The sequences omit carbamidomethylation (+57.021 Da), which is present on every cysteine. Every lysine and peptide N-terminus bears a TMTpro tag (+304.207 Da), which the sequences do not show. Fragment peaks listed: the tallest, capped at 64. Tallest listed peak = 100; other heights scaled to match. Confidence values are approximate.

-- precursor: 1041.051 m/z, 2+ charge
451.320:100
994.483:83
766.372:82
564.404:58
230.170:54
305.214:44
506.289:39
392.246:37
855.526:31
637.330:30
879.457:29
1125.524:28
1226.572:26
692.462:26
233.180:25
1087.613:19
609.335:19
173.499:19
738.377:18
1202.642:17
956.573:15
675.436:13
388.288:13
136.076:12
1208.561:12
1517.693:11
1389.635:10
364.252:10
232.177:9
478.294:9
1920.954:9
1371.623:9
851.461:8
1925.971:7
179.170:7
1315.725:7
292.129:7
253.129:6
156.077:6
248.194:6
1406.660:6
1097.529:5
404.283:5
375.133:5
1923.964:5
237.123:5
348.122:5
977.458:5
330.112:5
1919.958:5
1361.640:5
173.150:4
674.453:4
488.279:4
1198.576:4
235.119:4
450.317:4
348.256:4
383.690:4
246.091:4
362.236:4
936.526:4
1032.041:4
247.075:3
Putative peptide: SNMEIDMTYQLK (confidence 99%)
Molecular formula: C78[13C]14H151N17[15N]4O28S2
Backbone bonds with an ion: 11 of 11
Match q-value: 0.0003
Protein match: Rho-associated protein kinase 2 (Rock2, Q62868)
Protein positions: 684-695
Neutral mass: 2080.087 Da
Labelled peaks: 451.320 (y1) | 564.404 (y2) | 692.462 (y3) | 855.526 (y4) | 956.573 (y5) | 1087.613 (y6) | 1202.642 (y7) | 1315.725 (y8) | 392.246 (b1) | 506.289 (b2) | 637.330 (b3) | 766.372 (b4) | 879.457 (b5) | 994.483 (b6) | 1125.524 (b7) | 1226.572 (b8) | 1389.635 (b9) | 1517.693 (b10) | 674.453 (y3-H2O) | 675.436 (y3-NH3) | 488.279 (b2-H2O) | 977.458 (b6-NH3) | 1208.561 (b8-H2O) | 1371.623 (b9-H2O) | 364.252 (a1) | 478.294 (a2) | 609.335 (a3) | 738.377 (a4) | 851.461 (a5) | 1097.529 (a7) | 1198.576 (a8) | 1361.640 (a9) | 1032.041 (p-H2O 2+) | 246.091 (internal NM) | 247.075 (internal DM) | 292.129 (internal YQ) | 330.112 (internal DMT-H2O) | 348.122 (internal DMT) | 375.133 (internal NME) | 136.076 (imm. Y) | 305.214 (cleaved tag)

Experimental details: The biological source of the sample is Rattus norvegicus. The sample: material: whole brain. For digestion, trypsin was used. Instrument: Orbitrap Fusion, HCD.